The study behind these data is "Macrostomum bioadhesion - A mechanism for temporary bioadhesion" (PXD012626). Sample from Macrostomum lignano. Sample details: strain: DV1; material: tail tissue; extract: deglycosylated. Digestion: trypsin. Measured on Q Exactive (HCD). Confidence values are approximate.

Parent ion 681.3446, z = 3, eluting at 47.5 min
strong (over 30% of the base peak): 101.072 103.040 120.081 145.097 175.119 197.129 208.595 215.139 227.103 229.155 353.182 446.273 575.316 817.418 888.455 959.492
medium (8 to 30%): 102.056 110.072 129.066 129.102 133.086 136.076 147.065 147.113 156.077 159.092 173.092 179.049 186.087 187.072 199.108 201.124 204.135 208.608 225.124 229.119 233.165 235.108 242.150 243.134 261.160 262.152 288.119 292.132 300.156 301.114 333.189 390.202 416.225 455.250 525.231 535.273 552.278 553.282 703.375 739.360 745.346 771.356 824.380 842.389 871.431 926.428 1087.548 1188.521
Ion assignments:
y1 175.119
y2 262.152
y3 333.189
y4 446.273
y5 575.316
y6 703.375
y7 817.418
y8 888.455
y9 959.492
y10 1087.548
b2 243.134
b7 771.356
b8 842.389
y8-NH3 871.431
y10-H2O^2+ 535.273
b2-H2O 225.124
b3-H2O 353.182
b5-H2O 525.231
b8-H2O 824.380
a1 102.056
a2 215.139
int. IDA 300.156
int. QGD 301.114
Imm-Q 101.072
Ranked matches:
1) ELQGDIDALQAANQELASR | 0.99
Elemental formula: C84H140N26O33 | Mass error: +2.1 ppm | Explained intensity: 42% | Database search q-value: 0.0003 | Stretches of unproven order: E1-L2, Q3-D7